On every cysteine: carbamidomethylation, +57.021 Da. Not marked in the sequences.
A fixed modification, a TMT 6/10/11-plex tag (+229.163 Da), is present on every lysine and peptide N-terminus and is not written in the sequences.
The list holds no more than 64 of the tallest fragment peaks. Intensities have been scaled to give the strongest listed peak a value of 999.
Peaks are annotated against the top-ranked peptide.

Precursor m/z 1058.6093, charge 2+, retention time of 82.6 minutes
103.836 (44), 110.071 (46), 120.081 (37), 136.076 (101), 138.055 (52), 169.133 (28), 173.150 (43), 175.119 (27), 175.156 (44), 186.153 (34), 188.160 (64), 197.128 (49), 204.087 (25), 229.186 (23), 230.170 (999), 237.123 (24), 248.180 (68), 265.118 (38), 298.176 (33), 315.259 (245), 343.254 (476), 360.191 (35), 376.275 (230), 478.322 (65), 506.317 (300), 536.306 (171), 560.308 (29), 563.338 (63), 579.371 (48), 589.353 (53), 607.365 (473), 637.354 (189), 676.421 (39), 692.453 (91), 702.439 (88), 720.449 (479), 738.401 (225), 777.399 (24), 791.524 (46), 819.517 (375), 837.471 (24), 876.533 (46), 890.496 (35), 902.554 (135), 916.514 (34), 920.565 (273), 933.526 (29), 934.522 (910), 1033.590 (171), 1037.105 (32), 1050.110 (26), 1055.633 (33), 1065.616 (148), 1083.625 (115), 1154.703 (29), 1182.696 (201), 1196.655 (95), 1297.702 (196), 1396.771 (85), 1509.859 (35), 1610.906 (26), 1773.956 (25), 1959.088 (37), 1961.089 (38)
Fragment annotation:
y1 +K	376.275
y2 +C	536.306
y3 +T	637.354
y4 +T	738.401
y5 +V	837.471
y6 +P	934.522
y7 +V	1033.590
y8 +Y	1196.655
y9 +T	1297.702
y10 +V	1396.771
y11 +L	1509.859
y12 +T	1610.906
y13 +Y	1773.956
b1 +L	343.254
b2 +Y	506.317
b3 +T	607.365
b4 +L	720.449
b5 +V	819.517
b6 +T	920.565
b7 +Y	1083.625
b8 +V	1182.696
y6-H2O	916.514
b3-H2O	589.353
b4-H2O	702.439
b6-H2O	902.554
b7-H2O	1065.616
a1	315.259
a2	478.322
a3	579.371
a4	692.453
a5	791.524
a7	1055.633
a8	1154.703
int. VP-CO	169.133
int. VP	197.128
int. YT-CO	237.123
int. YT	265.118
int. PVT	298.176
int. YVP	360.191
imm(Y)	136.076
cleaved tag	230.170
Suggested sequence: LYTLVTYVPVTTCK
P(correct): 99%
Modified residues: only the fixed ones | Monoisotopic mass: 2115.2055 Da | Mass error: -0.7 ppm | Explained intensity: 89% | Bonds covered: 13 of 13 | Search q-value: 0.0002 | Protein: Large ribosomal subunit protein eL31 (RPL31, A0A669D8P4) | Residues: 162-175 | Species: Oreochromis niloticus | Measured neutral mass: 2115.204 Da

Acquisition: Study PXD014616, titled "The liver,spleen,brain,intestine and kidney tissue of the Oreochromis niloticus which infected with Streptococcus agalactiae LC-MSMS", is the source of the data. Organism(s): Oreochromis niloticus niloticus. The sample: fraction: 10. Protease: trypsin. The mass spectrometer used was Q Exactive, with HCD as the fragmentation method.